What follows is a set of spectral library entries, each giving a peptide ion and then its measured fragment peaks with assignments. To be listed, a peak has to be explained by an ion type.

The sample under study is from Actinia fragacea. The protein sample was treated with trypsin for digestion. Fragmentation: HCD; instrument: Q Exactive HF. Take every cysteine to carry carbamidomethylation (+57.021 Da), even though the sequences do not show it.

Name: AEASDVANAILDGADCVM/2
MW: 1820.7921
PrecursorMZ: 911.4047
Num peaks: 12
133.0433 53 immonium C(cam)
150.0586 33 y1
201.0874 60 b2
249.1271 53 y2
272.1243 34 b3
474.1836 33 b5
555.2410 29 b6-H2O
573.2505 58 b6
644.2880 31 b7
812.3404 31 b9-NH3
829.3677 100 b9
942.4525 59 b10
Est. probability: 0.99

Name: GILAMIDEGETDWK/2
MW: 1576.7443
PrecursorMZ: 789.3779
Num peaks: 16
104.0528 23 immonium M
129.1017 23 y1-H2O
143.1174 29 a2
147.1121 23 y1
171.1115 56 b2
284.1956 100 b3
333.1903 47 y2
355.2328 34 b4
549.2669 29 y4
714.3843 50 b7
735.3300 36 y6
864.3693 29 y7
979.3969 90 y8
1092.4772 67 y9
1223.5165 60 y10
1294.5448 45 y11
Est. probability: 0.99

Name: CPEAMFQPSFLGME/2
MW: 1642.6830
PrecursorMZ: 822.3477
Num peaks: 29
104.0526 57 immonium M
120.0804 84 immonium F
148.0597 62 y1
161.0735 31 int. GM-CO
167.0805 26 int. PS-H2O
185.0911 11 int. PS
189.0681 25 int. GM
258.0896 11 b2
261.1584 9 int. FL
279.0992 43 y2
298.1379 16 int. PEA
314.1480 18 int. PSF-H2O
318.1798 13 int. FLG
332.1585 14 int. PSF
336.1196 14 y3
387.1312 26 b3
449.2016 18 y4
458.1676 35 b4
502.2634 13 int. PSFLG
561.2123 10 a5
589.2030 39 b5
704.3010 11 int. PEAMFQ
708.2782 12 a6
736.2742 35 b6
780.3558 24 y7
864.3326 100 b7
1030.4044 33 b9-H2O
1048.4154 13 b9
1195.4796 16 b10
Est. probability: 0.99